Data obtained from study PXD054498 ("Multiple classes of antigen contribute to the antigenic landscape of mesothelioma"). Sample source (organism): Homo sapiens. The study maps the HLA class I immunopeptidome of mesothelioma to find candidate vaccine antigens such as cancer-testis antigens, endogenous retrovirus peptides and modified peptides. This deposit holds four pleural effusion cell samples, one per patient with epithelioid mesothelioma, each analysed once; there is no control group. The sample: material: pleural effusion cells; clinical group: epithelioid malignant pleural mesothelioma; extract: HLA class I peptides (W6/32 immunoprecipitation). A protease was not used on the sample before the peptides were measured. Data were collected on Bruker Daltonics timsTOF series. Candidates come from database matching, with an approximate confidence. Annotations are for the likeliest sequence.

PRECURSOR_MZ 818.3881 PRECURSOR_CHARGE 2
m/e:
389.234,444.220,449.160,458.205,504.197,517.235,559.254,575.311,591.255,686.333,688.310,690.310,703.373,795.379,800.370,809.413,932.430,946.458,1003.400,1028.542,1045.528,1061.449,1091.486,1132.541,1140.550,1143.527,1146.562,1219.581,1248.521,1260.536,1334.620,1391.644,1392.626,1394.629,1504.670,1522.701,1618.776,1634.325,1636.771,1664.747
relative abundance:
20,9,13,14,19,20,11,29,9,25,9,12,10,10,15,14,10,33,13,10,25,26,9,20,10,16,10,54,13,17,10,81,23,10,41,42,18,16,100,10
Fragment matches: y3 +KEL at 389.23, y4 +W at 575.31, y5 +Q at 703.37, y7 +QD at 946.46, y8 +V at 1045.53, y9 +S at 1132.54, y10 +S at 1219.58, y11 +D at 1334.62, y12 +G at 1391.64, y13 +M at 1522.70, b5 at 504.20, b6 +S at 591.26, b7 +V at 690.31, b10 +QDQ at 1061.45, b12++ +WK at 688.31, b13 +E at 1504.67, y5-NH3 at 686.33, b8-H2O at 800.37, internal WKE at 444.22, y12 M+1 at 1392.63
Best candidate: IMGDSSVQDQWKEL
Assignment confidence: 99%
PTMs: none
Calculated monoisotopic mass: 1634.7610 Da
Intensity explained: 60%
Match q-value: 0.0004
From protein: Tyrosine-protein phosphatase non-receptor type 1 (PTPN1, P18031)
Protein's organism: Homo sapiens
Neutral mass: 1634.762 Da
Residues whose order the peaks leave open: Q8-D9